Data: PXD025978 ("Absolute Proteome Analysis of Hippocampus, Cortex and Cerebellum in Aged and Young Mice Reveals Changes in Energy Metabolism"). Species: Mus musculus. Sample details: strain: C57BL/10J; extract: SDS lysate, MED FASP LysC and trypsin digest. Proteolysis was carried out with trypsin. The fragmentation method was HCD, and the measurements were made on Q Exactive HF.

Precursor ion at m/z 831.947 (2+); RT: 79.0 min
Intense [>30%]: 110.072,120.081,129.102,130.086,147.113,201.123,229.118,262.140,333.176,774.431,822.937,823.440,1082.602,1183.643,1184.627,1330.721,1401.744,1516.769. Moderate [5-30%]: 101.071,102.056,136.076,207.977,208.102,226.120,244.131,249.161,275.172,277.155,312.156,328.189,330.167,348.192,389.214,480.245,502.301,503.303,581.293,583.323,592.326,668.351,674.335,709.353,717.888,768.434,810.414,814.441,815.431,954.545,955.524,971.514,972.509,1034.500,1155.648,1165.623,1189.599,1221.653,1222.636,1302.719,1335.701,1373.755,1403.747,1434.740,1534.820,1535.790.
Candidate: DIVNGLRSVQTFADK [0.99]
PTMs: none; Elemental formula: C72H119N21O24; Explained intensity: 74%; Stretches of unproven order: G5-R7, S8-V9
Marked peaks:
- imm. Q, 101.071
- imm. F, 120.081
- y_1-H2O, 129.102
- y_1-NH3, 130.086
- y_1, 147.113
- a_2, 201.123
- b_2, 229.118
- y_2-H2O, 244.131
- y_2, 262.140
- b_3, 328.189
- y_3, 333.176
- y_4, 480.245
- y_5, 581.293
- b_11-H2O²⁺, 583.323
- b_11²⁺, 592.326
- y_12²⁺, 668.351
- y_6, 709.353
- y_13²⁺, 717.888
- b_7, 768.434
- y_14²⁺, 774.431
- precursor-H2O²⁺, 822.937
- precursor-NH3²⁺, 823.440
- b_9, 954.545
- b_10, 1082.602
- a_11, 1155.648
- b_11-H2O, 1165.623
- b_11, 1183.643
- y_11, 1221.653
- a_12, 1302.719
- b_12, 1330.721
- y_12, 1335.701
- a_13, 1373.755
- b_13, 1401.744
- b_14, 1516.769